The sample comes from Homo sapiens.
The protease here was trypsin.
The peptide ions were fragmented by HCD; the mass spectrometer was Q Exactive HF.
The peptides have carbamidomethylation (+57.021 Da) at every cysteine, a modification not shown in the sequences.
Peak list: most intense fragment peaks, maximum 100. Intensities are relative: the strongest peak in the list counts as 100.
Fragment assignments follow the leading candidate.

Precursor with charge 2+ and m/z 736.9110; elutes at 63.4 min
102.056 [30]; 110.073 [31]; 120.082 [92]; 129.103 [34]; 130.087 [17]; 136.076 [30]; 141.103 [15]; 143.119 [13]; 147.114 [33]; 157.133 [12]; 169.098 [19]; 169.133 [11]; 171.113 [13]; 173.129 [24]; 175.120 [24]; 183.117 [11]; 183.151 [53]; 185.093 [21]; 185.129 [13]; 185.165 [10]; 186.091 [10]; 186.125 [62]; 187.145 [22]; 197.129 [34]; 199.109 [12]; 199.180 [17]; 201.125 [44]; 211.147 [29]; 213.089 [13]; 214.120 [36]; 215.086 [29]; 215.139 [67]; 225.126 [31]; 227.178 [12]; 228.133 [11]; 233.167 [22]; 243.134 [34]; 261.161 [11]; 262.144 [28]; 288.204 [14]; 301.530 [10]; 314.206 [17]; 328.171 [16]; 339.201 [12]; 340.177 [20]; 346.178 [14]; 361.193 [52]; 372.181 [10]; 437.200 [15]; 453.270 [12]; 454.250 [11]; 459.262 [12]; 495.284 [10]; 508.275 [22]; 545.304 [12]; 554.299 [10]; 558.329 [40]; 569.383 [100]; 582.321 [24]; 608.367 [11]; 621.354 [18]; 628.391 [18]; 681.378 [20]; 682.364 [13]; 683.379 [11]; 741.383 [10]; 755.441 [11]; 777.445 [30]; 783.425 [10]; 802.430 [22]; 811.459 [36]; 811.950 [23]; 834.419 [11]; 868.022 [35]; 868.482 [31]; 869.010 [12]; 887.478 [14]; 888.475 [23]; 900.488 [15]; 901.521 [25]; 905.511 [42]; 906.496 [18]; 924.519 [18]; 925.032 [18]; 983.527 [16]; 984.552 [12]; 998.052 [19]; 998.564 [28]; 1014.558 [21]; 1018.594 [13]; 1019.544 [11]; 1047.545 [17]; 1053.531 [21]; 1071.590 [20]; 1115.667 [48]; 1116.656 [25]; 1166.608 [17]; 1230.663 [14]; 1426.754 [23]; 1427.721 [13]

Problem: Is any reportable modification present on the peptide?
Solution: Yes. Mods: formylation on K7.

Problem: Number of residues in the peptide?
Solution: Length: 12 residues.

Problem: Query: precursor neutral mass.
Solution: 1471.807 Da, from (m/z − 1.00728) × 2.

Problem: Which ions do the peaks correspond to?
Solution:
a1 102.056
imm(F) 120.082
y1-H2O 129.103
y1-NH3 130.087
y1 147.114
a2 215.139
b2-H2O 225.126
b2 243.134
y2 262.144
PIQ internal 339.201
b4-H2O 437.200
y4 508.275
y9++ 558.329
y5 621.354
PIQK(+27.99)LF internal 755.441
y6 777.445
b7-H2O 834.419
y7-NH3 888.475
y7 905.511
y8 1018.594
y9 1115.667
y10 1230.663

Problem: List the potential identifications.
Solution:
- ELDPIQK(+27.99)LFVDK, fairly confident

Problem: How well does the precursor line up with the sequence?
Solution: By calculation the m/z is 736.9034, which means an error of +10.3 ppm.

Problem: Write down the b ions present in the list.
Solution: b2.

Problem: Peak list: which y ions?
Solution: y1, y2, y4, y5, y6, y7, y8, y9 and y10.